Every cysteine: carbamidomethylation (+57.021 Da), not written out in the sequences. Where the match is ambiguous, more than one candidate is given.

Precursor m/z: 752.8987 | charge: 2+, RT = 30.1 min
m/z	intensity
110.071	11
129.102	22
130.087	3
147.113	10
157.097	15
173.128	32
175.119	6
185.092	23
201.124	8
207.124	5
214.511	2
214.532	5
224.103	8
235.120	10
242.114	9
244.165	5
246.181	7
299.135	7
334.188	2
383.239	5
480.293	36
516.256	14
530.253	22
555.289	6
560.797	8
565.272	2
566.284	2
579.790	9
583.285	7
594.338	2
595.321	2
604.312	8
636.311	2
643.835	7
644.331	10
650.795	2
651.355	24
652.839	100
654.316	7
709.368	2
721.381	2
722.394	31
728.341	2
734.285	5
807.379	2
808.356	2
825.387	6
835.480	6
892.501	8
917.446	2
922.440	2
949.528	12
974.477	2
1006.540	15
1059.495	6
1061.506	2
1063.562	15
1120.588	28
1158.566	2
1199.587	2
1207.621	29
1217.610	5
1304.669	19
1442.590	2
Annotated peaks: 147.113 = y(1) +K; 246.181 = y(2) +V; 383.239 = y(3) +H; 480.293 = y(4) +P; 594.338 = y(5) +N; 651.355 = y(6) +G; 722.394 = y(7) +A; 835.480 = y(8) +L; 892.501 = y(9) +G; 949.528 = y(10) +G; 1006.540 = y(11) +G; 1063.562 = y(12) +G; 1120.588 = y(13) +G; 560.797 = y(13)++; 1207.621 = y(14) +S; 604.312 = y(14)++; 1304.669 = y(15) +P; 652.839 = y(15)++; 201.124 = b(2) +SL; 129.102 = y(1)-H2O; 130.087 = y(1)-NH3; 643.835 = y(15)-H2O++; 644.331 = y(15)-NH3++; 173.128 = a(2); 157.097 = PS-CO internal; 185.092 = PS internal; 207.124 = PH-CO internal; 224.103 = PSG-H2O internal; 235.120 = PH internal; 242.114 = PSG internal; 299.135 = PSGG internal; 334.188 = PHV internal; 110.071 = imm. H
ID: SLPSGGGGGLAGNPHVK (prob. 99%)
Mods: none; Monoisotopic mass: 1503.7794 Da; Error: +2.3 ppm; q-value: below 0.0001

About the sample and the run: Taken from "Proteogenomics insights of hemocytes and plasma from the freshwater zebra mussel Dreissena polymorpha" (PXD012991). The sample material stems from Dreissena polymorpha. Digest: trypsin. Instrument: Q Exactive.